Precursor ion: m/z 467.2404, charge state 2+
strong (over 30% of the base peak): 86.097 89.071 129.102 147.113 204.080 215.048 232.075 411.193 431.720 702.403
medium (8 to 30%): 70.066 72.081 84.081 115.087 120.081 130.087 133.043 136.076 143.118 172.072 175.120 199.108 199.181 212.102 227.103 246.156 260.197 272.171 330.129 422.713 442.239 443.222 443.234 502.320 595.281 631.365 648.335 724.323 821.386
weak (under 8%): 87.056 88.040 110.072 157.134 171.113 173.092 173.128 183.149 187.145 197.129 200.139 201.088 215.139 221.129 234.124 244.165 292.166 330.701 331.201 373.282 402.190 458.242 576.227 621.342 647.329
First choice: AC[Carbamidomethyl]AEELLK
Estimated probability: 99%
PTMs: carbamidomethylation on C2 | Molecular formula: C39H68N10O14S | Mass error: +2.7 ppm | Bond coverage: 7 of 7 | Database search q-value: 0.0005 | Source protein: Retinol dehydrogenase 11 (PSYICH_LOCUS10804, A0A9P0CYP2) | Protein's organism: Psylliodes chrysocephalus
Assigned peaks: 147.113 [y1]; 260.197 [y2]; 373.282 [y3]; 502.320 [y4]; 631.365 [y5]; 702.403 [y6]; 431.720 [y7^2+]; 232.075 [b2]; 129.102 [y1-H2O]; 130.087 [y1-NH3]; 422.713 [y7-H2O^2+]; 204.080 [a2]; 330.129 [AEE internal]; 84.081 [immonium K-NH3]; 86.097 [immonium L/I]; 133.043 [immonium C(cam)]

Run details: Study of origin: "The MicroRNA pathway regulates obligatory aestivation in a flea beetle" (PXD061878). Organism of origin: Psylliodes chrysocephalus. Sample details: material: whole body, adult females (pool of 4). Protease for the digest: trypsin. For these measurements the instrument was Q Exactive and fragmentation was done by HCD.